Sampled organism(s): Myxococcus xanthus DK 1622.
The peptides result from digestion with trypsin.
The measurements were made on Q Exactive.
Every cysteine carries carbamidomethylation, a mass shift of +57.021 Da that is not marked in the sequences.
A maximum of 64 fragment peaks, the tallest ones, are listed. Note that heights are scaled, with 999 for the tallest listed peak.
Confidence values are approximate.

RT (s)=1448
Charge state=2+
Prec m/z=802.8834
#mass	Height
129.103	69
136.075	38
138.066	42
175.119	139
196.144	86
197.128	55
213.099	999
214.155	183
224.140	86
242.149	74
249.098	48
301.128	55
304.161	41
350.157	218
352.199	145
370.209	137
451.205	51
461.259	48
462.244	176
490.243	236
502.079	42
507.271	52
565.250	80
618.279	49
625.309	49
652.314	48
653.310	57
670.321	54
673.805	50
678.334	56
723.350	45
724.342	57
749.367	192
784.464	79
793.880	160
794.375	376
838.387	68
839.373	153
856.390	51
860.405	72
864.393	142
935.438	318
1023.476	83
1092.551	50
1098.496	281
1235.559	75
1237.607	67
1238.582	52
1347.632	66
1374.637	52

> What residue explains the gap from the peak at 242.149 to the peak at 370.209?
Measured gap 128.060 versus residue mass 128.059: a match to glutamine (Q).

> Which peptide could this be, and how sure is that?
QLQHYADALNTHHG 0.99

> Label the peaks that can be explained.
mz,ion
136.075,imm Y
213.099,y2+
214.155,a2+
224.140,b2-H2O+
242.149,b2+
301.128,int(HY)
350.157,y3+
352.199,b3-H2O+
370.209,b3+
451.205,y4+
490.243,b4-NH3+
507.271,b4+
565.250,y5+
618.279,y11++
652.314,b5-H2O+
653.310,b5-NH3+
670.321,b5+
673.805,y12-NH3++
678.334,y6+
723.350,b6-H2O+
724.342,b6-NH3+
749.367,y7+
793.880,precursor-H2O++
794.375,precursor-NH3++
838.387,b7-H2O+
839.373,b7-NH3+
856.390,b7+
864.393,y8+
935.438,y9+
1023.476,b9-NH3+
1098.496,y10+
1235.559,y11+
1237.607,b11-H2O+
1238.582,b11-NH3+
1374.637,b12-H2O+